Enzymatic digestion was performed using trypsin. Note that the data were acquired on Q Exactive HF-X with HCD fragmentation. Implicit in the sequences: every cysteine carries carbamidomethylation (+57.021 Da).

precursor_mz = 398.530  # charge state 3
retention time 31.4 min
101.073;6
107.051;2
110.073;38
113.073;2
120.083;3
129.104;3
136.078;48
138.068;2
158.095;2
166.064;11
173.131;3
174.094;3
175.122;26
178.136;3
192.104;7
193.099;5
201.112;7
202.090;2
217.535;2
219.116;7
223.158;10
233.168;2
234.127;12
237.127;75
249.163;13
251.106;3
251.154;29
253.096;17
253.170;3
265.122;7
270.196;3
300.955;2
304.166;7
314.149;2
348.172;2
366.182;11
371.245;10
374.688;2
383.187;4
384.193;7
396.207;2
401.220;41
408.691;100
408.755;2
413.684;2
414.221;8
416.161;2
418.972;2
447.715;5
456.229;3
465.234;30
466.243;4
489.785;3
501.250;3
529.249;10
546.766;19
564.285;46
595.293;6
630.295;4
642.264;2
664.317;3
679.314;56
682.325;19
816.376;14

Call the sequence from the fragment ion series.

A precursor at m/z 398.530 with charge 3+ means a neutral mass of 1192.568 Da.

The y series is read from the C-terminus and starts from water plus a proton (19.018):
y1 175.122: +156.104 = R
y2 304.166: +129.044 = E
y3 401.220: +97.054 = P
y4 564.285: +163.065 = Y
y5 679.314: +115.029 = D
y6 816.376: +137.062 = H
Step from the last y ion to MH+: 377.20 = an unassigned stretch

From a start of one proton (1.007), the b ions read from the N-terminal end:
b2 265.122: +264.115 = possibly T + Y (order not shown)
b? 630.295: +365.173 = an unassigned stretch

b 265.122 plus y 816.376 differs from the neutral mass plus two protons by 113.08 = L/I

Combined: {264.115}LHDYPER. These steps give only the mass of each gap. Mass does not tell L from I, so L stands for either.

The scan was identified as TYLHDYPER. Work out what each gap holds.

The gap of 264.115 is TY, calculated 264.111.
Calculated mass 1192.551 Da; observed 1192.568 Da.

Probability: 99%
Matched peaks:
110.07 → imm(H)
136.08 → imm(Y)
158.10 → y1-17
175.12 → y1
201.11 → y3(2+)
223.16 → internal LH-28
237.13 → a2
251.15 → internal LH
253.10 → internal HD
265.12 → b2
304.17 → y2
366.18 → internal LHD
384.19 → y3-17
401.22 → y3
408.69 → y6(2+)
414.22 → internal YLH
416.16 → internal HDY
456.23 → y7-18(2+)
465.23 → y7(2+)
529.25 → internal YLHD
546.77 → y8(2+)
564.29 → y4
630.30 → b5
679.31 → y5
816.38 → y6